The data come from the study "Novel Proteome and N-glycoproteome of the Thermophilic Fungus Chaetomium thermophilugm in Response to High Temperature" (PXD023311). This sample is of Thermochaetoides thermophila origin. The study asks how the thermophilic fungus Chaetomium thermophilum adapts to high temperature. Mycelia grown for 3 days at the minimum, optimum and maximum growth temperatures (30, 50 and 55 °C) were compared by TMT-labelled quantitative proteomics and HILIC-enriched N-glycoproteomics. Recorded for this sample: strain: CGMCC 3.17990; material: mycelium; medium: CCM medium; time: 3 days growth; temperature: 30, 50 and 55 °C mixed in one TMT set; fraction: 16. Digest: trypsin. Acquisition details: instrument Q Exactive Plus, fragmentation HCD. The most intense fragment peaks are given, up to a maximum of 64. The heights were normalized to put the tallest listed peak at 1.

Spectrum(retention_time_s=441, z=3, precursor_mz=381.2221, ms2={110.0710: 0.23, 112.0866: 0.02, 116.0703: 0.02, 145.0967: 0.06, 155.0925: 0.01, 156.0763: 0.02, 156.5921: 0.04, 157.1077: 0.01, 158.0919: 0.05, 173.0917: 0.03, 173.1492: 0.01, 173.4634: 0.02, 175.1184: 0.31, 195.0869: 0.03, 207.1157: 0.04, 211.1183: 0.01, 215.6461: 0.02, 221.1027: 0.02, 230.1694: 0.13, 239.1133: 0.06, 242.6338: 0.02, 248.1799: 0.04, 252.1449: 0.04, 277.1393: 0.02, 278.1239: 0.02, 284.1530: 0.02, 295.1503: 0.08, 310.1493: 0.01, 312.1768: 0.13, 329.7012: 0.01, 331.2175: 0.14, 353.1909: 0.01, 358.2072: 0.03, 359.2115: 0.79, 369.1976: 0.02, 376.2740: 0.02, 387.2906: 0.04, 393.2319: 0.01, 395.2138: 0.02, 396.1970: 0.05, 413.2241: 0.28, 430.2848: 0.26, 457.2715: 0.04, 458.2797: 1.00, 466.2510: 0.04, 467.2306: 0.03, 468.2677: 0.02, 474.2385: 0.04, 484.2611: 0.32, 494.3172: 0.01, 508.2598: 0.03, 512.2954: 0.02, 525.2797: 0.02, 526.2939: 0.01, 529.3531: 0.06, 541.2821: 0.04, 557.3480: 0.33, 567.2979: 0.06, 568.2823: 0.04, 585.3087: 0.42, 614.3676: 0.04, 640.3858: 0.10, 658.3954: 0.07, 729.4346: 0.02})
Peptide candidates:
#1 (tmt)-EVVTATHR 99%
Modifications: a TMT 6/10/11-plex tag on the N-terminus | Molecular formula: C46[13C]4H85N14[15N]O15 | Theoretical neutral mass: 1140.6454 Da | Precursor error: -0.8 ppm | Explained intensity: 89% | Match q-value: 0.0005 | Source protein: Uncharacterized protein (CTHT_0054260, G0SBP0) | Position in protein: 186-193 | Order taken from the database: none
Explained peaks:
110.0710 → imm H
112.0866 → imm R-NH3
145.0967 → int(TA-CO)
156.5921 → y2++
157.1077 → y1-H2O+
158.0919 → y1-NH3+
173.0917 → int(TA)
175.1184 → y1+
207.1157 → y3++
211.1183 → int(TH-CO)
221.1027 → int(TH-H2O)
230.1694 → whole tag
239.1133 → int(TH)
242.6338 → y4++
284.1530 → y5-H2O++
295.1503 → y2-NH3+
310.1493 → int(ATH)
312.1768 → y2+
331.2175 → a1+
359.2115 → b1+
395.2138 → y3-H2O+
396.1970 → y3-NH3+
413.2241 → y3+
430.2848 → a2+
458.2797 → b2+
466.2510 → y4-H2O+
467.2306 → y4-NH3+
484.2611 → y4+
529.3531 → a3+
557.3480 → b3+
567.2979 → y5-H2O+
568.2823 → y5-NH3+
585.3087 → y5+
640.3858 → b4-H2O+
658.3954 → b4+
729.4346 → b5+